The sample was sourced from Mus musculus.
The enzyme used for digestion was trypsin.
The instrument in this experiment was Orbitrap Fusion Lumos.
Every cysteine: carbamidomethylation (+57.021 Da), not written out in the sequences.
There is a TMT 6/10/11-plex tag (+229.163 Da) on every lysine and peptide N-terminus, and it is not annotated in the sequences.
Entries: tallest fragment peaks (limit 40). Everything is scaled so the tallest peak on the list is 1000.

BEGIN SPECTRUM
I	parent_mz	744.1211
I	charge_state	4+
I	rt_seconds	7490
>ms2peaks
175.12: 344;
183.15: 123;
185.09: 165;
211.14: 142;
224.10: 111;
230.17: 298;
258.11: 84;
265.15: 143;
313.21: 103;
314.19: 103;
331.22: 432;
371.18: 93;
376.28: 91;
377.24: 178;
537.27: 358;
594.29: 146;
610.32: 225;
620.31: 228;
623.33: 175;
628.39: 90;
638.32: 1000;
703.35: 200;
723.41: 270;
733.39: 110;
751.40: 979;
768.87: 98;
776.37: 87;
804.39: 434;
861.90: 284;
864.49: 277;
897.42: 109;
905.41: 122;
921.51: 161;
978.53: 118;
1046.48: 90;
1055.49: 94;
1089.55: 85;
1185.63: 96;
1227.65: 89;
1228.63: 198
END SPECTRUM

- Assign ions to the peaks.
  175.12	y1+
183.15	PI-CO internal
211.14	PI internal
230.17	whole tag
258.11	ADA internal
313.21	y2-H2O+
314.19	y2-NH3+
331.22	y2+
371.18	CPI internal
377.24	b1+
537.27	b2+
610.32	a3+
620.31	b3-H2O+
623.33	y10++
638.32	b3+
703.35	y11++
723.41	a4+
733.39	b4-H2O+
751.40	b4+
768.87	y12++
776.37	y6-NH3+
804.39	y13++
861.90	y14++
864.49	b5+
897.42	y15++
905.41	y7-NH3+
921.51	b6+
978.53	b7+
1046.48	y19-H2O++
1055.49	y19++
1227.65	y10-H2O+
1228.63	y10-NH3+

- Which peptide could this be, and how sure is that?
  FCTLLGGTTADAMCPILEFEADRR
P(correct): 99%
Also possible: none found

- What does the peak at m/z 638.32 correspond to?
  The peak at m/z 638.32 belongs to b3+, i.e. the first 3 residues (FCT), charge 1+.

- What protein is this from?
  V-type proton ATPase subunit d 1 (Atp6v0d1, P51863), residues 196 to 219.

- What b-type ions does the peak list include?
  b1, b2, b3, b4, b5, b6 and b7.

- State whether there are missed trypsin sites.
  Uncut after R23; total 1.